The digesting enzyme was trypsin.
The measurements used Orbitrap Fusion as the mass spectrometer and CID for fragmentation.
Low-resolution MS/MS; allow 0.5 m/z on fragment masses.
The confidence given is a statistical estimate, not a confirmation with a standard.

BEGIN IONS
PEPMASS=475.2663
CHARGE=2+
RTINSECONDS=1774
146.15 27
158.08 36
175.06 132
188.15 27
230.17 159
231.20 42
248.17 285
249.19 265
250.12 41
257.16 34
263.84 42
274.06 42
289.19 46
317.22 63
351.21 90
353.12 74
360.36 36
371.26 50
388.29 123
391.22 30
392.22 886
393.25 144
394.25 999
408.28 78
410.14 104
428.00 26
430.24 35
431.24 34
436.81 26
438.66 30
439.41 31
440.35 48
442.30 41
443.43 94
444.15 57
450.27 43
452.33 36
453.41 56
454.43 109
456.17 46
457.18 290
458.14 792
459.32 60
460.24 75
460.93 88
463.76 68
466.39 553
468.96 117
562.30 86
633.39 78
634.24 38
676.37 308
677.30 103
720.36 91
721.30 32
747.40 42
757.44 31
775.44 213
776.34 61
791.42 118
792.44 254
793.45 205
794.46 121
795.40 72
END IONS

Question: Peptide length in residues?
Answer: It contains 7 residues.

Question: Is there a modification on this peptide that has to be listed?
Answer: Modified: yes (a TMT 6/10/11-plex tag on the N-terminus).

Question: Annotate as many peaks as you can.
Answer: 158.08 y1-NH3, 175.06 y1, 257.16 y2-NH3, 289.19 a1, 317.22 b1, 360.36 a2, 388.29 y3 or b2, 457.18 b3-H2O or y4-H2O, 466.39 prec-H2O++, 562.30 y5 or b4, 633.39 y6, 634.24 y6 13C, 676.37 b5, 677.30 b5 13C, 747.40 a6, 757.44 b6-H2O, 775.44 b6, 776.34 b6 13C

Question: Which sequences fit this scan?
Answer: {"[+229.1629]-SASSNVR": 0.95}

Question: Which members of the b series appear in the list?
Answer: b1, b5 and b6.

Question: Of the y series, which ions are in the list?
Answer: y1 and y6.

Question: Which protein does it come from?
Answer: Uncharacterized protein C1orf21 (C1orf21, Q9H246), residues 66 to 72.

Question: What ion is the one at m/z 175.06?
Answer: Ion y1 is the peak at m/z 175.06: the last residue (R), charge 1+.